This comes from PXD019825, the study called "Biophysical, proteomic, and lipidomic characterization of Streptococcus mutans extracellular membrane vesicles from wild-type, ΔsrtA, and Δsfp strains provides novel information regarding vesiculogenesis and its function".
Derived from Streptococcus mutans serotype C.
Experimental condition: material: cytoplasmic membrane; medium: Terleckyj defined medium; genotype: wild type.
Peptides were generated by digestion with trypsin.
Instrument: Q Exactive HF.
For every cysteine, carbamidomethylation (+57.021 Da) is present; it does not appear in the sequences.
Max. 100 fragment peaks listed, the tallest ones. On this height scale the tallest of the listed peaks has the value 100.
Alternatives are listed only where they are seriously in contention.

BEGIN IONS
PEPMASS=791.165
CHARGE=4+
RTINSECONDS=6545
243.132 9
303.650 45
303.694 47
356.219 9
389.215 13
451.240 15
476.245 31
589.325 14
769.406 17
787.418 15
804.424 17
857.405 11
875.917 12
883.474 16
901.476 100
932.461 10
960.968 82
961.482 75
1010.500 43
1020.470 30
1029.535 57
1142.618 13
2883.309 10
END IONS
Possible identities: {"ESKVTELLELVGLTDRAENYPSQLSGGQK": 0.90}
Elemental formula: C136H225N37O49
Explained intensity: 68%
Cleavages seen: 11 of 28
Protein match: Methionine import ATP-binding protein MetN (metN, Q93DA2)
Protein positions: 127-155
Precursor neutral mass: 3160.631 Da
Fragment matches: {"int EL": 243.13, "int ELL": 356.22, "y4": 389.22, "y9 2+": 451.24, "y5": 476.25, "y6": 589.33, "b7-H2O": 769.41, "b7": 787.42, "y8": 804.42, "y16 2+": 875.92, "b8-NH3": 883.47, "y9": 901.48, "y17 2+": 932.46, "y18 2+": 960.97, "y19 2+": 1010.50, "b9": 1029.54, "b10": 1142.62}